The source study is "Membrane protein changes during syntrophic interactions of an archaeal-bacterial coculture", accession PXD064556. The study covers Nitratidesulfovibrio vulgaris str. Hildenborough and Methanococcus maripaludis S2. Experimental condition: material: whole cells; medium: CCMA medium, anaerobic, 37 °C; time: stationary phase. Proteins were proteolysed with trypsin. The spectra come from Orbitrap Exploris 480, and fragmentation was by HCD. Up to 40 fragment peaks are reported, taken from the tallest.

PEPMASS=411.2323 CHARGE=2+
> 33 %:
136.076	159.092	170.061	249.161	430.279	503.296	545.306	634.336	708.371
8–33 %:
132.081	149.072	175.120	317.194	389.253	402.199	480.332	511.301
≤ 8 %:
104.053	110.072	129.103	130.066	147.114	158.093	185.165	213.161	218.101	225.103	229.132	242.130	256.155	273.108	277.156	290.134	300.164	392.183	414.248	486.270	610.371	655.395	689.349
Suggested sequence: LYDLAAR
Assignment confidence: 99%
Molecular formula: C37H60N10O11; Error: +7.0 ppm; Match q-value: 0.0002; Protein's organism: Nitratidesulfovibrio vulgaris; Precursor neutral mass: 820.450 Da
Annotation:
175.120: y1+
317.194: y3+
430.279: y4+
545.306: y5+
708.371: y6+
277.156: b2+
392.183: b3+
158.093: y1-NH3+
229.132: y2-NH3+
300.164: y3-NH3+
249.161: a2+
136.076: Imm-Y